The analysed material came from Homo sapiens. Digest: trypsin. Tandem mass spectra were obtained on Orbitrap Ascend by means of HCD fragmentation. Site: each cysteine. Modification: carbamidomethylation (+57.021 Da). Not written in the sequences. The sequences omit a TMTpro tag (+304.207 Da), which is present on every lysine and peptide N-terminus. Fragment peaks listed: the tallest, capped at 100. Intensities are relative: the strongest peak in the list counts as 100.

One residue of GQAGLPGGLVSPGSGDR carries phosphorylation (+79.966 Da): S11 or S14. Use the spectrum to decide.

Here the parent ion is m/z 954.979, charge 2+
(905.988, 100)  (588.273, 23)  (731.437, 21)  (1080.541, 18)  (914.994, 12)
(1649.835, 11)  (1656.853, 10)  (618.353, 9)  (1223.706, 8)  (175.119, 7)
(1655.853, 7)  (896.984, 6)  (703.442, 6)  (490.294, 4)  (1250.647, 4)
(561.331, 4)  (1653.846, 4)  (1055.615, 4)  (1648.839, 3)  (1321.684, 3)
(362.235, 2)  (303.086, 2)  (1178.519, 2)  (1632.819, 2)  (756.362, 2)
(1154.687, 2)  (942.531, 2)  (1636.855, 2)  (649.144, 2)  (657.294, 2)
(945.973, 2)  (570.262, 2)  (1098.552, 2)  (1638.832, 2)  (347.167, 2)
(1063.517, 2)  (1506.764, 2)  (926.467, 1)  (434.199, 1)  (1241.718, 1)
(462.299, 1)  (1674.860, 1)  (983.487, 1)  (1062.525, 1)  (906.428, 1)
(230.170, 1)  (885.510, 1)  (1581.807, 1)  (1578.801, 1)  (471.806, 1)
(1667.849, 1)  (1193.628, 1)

So it is S11: GQAGLPGGLVS(ph)PGSGDR. With the modification on S11 there is a fit to y(4) at 434.199 and y(6) at 588.273; with it on S14 there is not.

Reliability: 99%
Peak assignments:
- 905.988: precursor-H3PO4++
- 588.273: y(6)
- 731.437: b(5)
- 1080.541: y(12)-H3PO4
- 618.353: b(4)
- 1223.706: b(11)-H3PO4
- 175.119: y(1)
- 703.442: a(5)
- 490.294: b(2)
- 1250.647: y(14)-H3PO4
- 561.331: b(3)
- 1055.615: b(9)
- 1321.684: b(11)
- 362.235: b(1)
- 1178.519: y(12)
- 756.362: y(8)-H3PO4
- 1154.687: b(10)
- 942.531: b(8)
- 1636.855: b(16)-H3PO4
- 657.294: y(7)-H3PO4
- 945.973: precursor-H2O++
- 570.262: y(6)-H2O
- 347.167: y(3)
- 926.467: y(10)-H3PO4
- 434.199: y(4)
- 462.299: a(2)
- 983.487: y(11)-H3PO4
- 885.510: b(7)
- 1193.628: y(13)-H3PO4